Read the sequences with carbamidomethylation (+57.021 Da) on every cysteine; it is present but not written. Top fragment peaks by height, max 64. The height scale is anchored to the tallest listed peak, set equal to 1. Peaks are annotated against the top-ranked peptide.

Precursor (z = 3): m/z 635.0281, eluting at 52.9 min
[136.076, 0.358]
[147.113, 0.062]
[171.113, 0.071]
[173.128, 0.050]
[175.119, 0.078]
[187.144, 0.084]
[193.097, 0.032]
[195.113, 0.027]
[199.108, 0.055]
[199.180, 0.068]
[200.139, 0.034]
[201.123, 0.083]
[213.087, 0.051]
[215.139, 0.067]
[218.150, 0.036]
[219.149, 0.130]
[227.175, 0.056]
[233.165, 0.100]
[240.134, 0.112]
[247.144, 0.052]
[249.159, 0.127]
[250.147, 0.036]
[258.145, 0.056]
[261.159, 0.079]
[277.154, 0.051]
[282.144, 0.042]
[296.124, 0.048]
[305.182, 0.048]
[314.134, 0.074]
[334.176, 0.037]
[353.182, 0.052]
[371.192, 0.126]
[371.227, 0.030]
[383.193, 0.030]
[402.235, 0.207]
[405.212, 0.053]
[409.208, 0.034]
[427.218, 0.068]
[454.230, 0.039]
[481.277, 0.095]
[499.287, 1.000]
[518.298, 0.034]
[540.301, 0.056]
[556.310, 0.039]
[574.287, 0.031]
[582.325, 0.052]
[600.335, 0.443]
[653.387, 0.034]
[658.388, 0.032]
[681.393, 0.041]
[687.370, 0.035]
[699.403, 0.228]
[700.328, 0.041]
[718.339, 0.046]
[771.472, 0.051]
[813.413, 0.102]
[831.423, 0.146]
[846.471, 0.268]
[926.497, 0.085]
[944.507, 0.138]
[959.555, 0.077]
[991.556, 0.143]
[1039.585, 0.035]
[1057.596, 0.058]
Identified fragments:
ion	m/z
y_1	147.113
int(TP-CO)	171.113
int(TL-CO)	187.144
int(PP)	195.113
int(TP)	199.108
int(LL-CO)	199.180
y_2-H2O	200.139
y_2-NH3	201.123
int(PD)	213.087
int(TL)	215.139
y_2	218.150
int(FV-CO)	219.149
int(LL)	227.175
int(LF-CO)	233.165
b_2-H2O	240.134
int(FV)	247.144
y_5(2+)	250.147
b_2	258.145
int(LF)	261.159
int(PPS)	282.144
int(PDT-H2O)	296.124
y_3	305.182
int(PDT)	314.134
int(PPSA)	353.182
int(TPPS)	383.193
y_4	402.235
b_3	405.212
int(PDTL)	427.218
y_5-H2O	481.277
y_5	499.287
int(PDTLL)	540.301
y_6-H2O	582.325
y_6	600.335
int(PDTLLL)	653.387
y_7-H2O	681.393
y_7	699.403
b_6-H2O	700.328
b_6	718.339
b_7-H2O	813.413
b_7	831.423
y_8	846.471
b_8-H2O	926.497
b_8	944.507
y_9	959.555
b_9-H2O	1039.585
b_9	1057.596
Putative peptide: EKFPDTLLLFVTPPSAK - 99%
Formula: C91H143N19O25
Theoretical neutral mass: 1902.0503 Da
Explained intensity: 78%

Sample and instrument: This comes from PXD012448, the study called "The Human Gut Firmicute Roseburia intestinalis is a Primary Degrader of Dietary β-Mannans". The sample material stems from Roseburia intestinalis L1-82. The proteins underwent trypsin digestion. These are HCD spectra acquired on Q Exactive.